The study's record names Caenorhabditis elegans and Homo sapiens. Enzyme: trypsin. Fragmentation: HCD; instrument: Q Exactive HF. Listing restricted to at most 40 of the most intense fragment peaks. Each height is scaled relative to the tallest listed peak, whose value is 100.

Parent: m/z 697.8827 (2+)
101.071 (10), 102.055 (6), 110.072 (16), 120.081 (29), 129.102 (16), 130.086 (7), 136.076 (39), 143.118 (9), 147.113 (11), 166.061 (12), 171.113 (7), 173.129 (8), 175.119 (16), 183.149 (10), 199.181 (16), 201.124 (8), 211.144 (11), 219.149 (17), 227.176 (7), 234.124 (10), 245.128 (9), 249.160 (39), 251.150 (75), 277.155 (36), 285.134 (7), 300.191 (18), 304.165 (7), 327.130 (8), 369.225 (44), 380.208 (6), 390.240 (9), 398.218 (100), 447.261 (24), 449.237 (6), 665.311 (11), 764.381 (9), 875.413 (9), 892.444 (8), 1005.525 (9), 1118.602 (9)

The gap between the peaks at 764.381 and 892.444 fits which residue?
The spacing of 128.063 matches glutamine (Q), whose residue mass is 128.059.

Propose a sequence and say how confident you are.
YILIQVTDNSTK 0.99

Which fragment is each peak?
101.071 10 immonium Q
102.055 6 n/a
110.072 16 n/a
120.081 29 n/a
129.102 16 y1-H2O+
130.086 7 y1-NH3+
136.076 39 immonium Y
143.118 9 n/a
147.113 11 y1+
166.061 12 n/a
171.113 7 n/a
173.129 8 n/a
175.119 16 n/a
183.149 10 n/a
199.181 16 n/a
201.124 8 n/a
211.144 11 n/a
219.149 17 n/a
227.176 7 n/a
234.124 10 n/a
245.128 9 n/a
249.160 39 a2+
251.150 75 n/a
277.155 36 b2+
285.134 7 n/a
300.191 18 n/a
304.165 7 n/a
327.130 8 n/a
369.225 44 n/a
380.208 6 n/a
390.240 9 b3+
398.218 100 n/a
447.261 24 n/a
449.237 6 y4+
665.311 11 y6+
764.381 9 y7+
875.413 9 y8-NH3+
892.444 8 y8+
1005.525 9 y9+
1118.602 9 y10+

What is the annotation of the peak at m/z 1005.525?
m/z 1005.525 is identified as y9+, representing the last 9 residues (IQVTDNSTK), charge 1+.

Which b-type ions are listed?
b2 and b3.

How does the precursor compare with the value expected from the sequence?
From the calculated m/z, 697.8799, an error of +4.0 ppm follows.